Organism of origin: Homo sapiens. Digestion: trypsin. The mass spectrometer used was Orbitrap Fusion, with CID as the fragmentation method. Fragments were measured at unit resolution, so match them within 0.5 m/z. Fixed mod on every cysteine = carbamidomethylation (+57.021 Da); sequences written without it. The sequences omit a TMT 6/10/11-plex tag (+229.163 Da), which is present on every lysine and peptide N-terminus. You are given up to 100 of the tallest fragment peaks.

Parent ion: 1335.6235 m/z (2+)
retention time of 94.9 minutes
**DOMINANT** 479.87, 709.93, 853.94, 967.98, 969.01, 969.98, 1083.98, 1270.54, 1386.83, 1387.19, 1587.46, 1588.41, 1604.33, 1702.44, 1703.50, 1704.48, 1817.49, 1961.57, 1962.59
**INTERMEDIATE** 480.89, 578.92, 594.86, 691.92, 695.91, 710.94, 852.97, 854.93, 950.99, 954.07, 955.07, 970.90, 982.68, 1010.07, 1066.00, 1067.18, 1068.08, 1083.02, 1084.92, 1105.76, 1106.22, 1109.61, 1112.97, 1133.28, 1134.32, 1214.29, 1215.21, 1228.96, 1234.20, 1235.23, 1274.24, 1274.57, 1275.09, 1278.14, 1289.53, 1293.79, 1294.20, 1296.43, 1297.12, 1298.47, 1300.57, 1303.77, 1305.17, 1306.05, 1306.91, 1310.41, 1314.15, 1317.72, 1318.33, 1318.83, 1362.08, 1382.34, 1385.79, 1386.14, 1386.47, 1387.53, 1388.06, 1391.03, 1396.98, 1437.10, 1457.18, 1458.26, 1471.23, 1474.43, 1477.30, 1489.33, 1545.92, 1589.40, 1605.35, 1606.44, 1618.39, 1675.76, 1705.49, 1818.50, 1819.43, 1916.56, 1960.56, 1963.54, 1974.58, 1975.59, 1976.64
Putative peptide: FTTMPFLFCNVN[Deamidated]DVCNFASR, probability 85% or FTTMPFLFCNVNDVCN[Deamidated]FASR, probability 10%
The site of the modification is ambiguous.
Chemical formula: C116[13C]4H177N28[15N]O34S3 | Monoisotopic mass: 2669.2279 Da | Matched intensity: 27% | Source protein: Collagen alpha-3(IV) chain (COL4A3, Q01955) | Location: 1497-1516 | Order not fixed by the main ion series: F1-T3, P5-F6, C9-V11, C15-N16, F17-R20
Ions assigned (top candidate):
y4	479.87
y4 13C	480.89
b3	578.92
b4	709.93
b4 13C	710.94
y7	852.97
b6	954.07
y8	967.98
b7	1067.18
b7 13C	1068.08
y9	1083.02
b8	1214.29
b8 13C	1215.21
b11	1587.46
b11 13C	1588.41
b12	1702.44
b13	1817.49
b13 13C	1818.50
b14	1916.56
y16	1960.56